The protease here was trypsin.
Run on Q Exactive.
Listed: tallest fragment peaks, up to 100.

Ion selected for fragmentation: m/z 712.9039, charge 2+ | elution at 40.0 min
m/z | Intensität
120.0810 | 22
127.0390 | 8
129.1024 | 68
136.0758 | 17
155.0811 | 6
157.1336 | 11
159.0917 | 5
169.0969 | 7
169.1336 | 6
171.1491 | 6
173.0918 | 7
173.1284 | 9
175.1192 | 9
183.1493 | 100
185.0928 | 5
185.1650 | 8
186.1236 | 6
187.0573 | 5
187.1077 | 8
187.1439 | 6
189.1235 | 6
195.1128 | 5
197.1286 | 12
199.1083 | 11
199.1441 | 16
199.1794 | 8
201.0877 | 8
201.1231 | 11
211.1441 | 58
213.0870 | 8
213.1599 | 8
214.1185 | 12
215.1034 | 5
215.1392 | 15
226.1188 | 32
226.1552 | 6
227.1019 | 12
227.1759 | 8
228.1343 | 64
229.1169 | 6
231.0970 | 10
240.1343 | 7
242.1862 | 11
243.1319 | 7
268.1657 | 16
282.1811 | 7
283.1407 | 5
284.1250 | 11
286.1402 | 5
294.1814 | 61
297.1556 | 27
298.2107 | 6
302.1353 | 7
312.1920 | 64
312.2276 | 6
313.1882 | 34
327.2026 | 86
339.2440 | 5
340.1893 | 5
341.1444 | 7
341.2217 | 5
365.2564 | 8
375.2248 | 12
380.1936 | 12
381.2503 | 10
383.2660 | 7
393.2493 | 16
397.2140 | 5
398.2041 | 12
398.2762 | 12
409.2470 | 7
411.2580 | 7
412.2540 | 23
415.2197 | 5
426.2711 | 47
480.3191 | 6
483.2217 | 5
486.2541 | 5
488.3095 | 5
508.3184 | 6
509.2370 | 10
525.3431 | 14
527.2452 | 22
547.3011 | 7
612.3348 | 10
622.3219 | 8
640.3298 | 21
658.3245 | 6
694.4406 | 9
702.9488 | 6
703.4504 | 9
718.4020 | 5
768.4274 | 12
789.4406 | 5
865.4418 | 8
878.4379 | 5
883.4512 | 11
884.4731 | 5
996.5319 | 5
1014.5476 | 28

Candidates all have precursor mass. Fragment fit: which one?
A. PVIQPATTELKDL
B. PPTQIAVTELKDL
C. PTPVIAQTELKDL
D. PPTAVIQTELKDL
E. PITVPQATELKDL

E

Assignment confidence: very high
Matched peaks: 375.2248 is y3, 488.3095 is y4, 718.4020 is y6, 789.4406 is y7, 1014.5476 is y9, 211.1441 is b2, 312.1920 is b3, 411.2580 is b4, 508.3184 is b5, 229.1169 is y2-H2O, 996.5319 is y9-H2O, 294.1814 is b3-H2O, 393.2493 is b4-H2O, 183.1493 is a2, 383.2660 is a4, 480.3191 is a5, 284.1250 is ATE-H2O internal, 297.1556 is PQA internal, 302.1353 is ATE internal, 398.2041 is PQAT internal, 415.2197 is ATEL internal, 486.2541 is ELKD internal, 527.2452 is PQATE internal, 640.3298 is PQATEL internal